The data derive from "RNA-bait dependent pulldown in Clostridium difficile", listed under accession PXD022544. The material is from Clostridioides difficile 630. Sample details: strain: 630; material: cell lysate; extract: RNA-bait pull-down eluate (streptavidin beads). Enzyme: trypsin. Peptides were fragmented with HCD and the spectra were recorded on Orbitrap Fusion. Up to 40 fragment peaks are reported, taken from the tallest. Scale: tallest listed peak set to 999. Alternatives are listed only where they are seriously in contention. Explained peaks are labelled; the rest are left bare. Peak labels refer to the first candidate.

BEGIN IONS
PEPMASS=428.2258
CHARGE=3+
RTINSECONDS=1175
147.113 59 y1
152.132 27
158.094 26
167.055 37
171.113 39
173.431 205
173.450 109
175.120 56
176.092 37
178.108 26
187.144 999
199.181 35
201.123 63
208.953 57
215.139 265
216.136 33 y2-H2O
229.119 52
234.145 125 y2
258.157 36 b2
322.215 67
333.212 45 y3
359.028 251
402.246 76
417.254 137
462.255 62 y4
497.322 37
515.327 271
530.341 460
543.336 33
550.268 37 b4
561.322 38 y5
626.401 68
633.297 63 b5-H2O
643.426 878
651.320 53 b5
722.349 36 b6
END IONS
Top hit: TRYETAVEVSK (probable, 90%)
Chemical formula: C55H91N15O20; Monoisotopic mass: 1281.6565 Da; Mass error: -0.7 ppm; Bonds covered: 8 of 10; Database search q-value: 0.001; Taxon: Clostridioides difficile; Residues the ladder does not order: T1-R2, Y3-E4